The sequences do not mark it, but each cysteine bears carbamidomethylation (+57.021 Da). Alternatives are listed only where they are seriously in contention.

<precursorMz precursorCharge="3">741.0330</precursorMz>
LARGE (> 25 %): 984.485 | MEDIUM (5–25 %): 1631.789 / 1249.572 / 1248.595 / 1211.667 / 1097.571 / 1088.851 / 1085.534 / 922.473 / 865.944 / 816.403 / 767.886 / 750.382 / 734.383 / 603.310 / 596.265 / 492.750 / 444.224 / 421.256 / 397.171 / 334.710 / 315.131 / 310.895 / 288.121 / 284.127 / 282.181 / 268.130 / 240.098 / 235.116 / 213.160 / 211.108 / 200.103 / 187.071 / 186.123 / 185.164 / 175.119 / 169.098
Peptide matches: {"LN(-nh3)GEQATDAQLLPHFEAVER": 0.70, "another sequence or form": 0.30}
Measured neutral mass: 2220.077 Da
What each peak is:
m/z 175.119: y1
m/z 603.310: y5
m/z 750.382: y6
m/z 444.224: y7++
m/z 984.485: y8
m/z 492.750: y8++
m/z 1097.571: y9
m/z 211.108: b2
m/z 268.130: b3
m/z 397.171: b4
m/z 596.265: b6
m/z 187.071: internal GE
m/z 200.103: internal QA
m/z 288.121: internal ATD
m/z 315.131: internal GEQ

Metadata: Species: Cupriavidus metallidurans CH34. Enzymatic digestion was performed using trypsin. Instrument = Orbitrap Exploris 480; fragmentation = HCD.